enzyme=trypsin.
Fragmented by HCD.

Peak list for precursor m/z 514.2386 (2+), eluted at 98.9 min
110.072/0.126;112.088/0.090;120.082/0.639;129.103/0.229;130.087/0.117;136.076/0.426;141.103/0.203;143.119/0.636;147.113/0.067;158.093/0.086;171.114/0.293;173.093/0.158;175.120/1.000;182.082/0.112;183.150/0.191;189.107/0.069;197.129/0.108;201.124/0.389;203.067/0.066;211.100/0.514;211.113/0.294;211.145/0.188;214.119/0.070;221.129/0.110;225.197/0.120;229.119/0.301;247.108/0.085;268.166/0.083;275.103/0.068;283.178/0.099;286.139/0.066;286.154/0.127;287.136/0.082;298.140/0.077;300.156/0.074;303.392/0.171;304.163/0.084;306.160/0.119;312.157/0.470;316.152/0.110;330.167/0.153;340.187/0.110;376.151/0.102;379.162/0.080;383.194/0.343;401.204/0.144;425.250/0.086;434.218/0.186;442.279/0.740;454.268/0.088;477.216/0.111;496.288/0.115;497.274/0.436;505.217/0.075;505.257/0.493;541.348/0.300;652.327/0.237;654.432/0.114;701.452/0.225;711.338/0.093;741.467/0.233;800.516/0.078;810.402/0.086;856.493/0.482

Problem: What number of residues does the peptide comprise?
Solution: It contains 8 residues.

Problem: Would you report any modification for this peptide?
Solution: Yes, the peptide carries cyclisation to pyroglutamate on the N-terminus.

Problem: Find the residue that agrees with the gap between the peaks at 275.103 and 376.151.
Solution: With a residue mass of 101.048, threonine (T) matches the gap of 101.048.

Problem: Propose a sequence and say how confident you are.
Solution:
#1 (pyro)-QYTFAQMR (confidence 0.99)

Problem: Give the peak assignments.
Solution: y1 175.120; immonium F 120.082; y4 505.257; immonium Y 136.076; y5 652.327; y3 434.218; y2 306.160; b3 376.151; immonium R-NH3 112.088; y1-NH3 158.093; a2 247.108; b2 275.103

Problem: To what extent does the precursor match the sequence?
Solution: By calculation the m/z is 514.2369, which means an error of +3.3 ppm.

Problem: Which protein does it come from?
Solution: Luciferin 4-monooxygenase (pdgy, Q9VXZ8), residues 102 to 109.